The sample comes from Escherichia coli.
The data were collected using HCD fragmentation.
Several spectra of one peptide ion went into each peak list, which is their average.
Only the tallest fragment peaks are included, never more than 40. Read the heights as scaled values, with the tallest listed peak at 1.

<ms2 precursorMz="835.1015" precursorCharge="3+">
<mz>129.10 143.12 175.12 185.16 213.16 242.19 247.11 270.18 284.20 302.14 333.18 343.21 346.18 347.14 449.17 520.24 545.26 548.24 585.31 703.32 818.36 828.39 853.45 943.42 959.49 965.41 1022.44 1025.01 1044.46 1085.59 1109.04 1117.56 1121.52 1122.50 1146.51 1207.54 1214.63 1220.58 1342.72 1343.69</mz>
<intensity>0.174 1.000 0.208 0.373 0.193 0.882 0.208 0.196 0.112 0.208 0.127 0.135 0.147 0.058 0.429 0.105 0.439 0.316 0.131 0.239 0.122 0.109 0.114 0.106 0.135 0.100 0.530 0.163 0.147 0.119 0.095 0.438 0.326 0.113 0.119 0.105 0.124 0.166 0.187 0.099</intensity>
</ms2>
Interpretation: (cam)-LVGQNQTYTVQEGDKNLQAIAR (prob. 90%)
Chemical formula: C106H175N33O37
Theoretical neutral mass: 2502.2827 Da
Intensity explained: 40%
Bond coverage: 7 of 21
Protein: Probable L,D-transpeptidase YnhG (ynhG, P76193)
Residues: 35-56
Order not fixed by the main ion series: L1-V2, G3-Q4, N5-T7, Y8-V10, G13-A21
Peaks accounted for: a1 = 143.12 | y1 = 175.12 | a2 = 242.19 | b2 = 270.18 | y15^2 = 853.45 | y17-NH3^2 = 959.49 | y18^2 = 1025.01 | y10 = 1085.59 | y20-NH3^2 = 1109.04 | y20^2 = 1117.56 | y11 = 1214.63 | y12 = 1342.72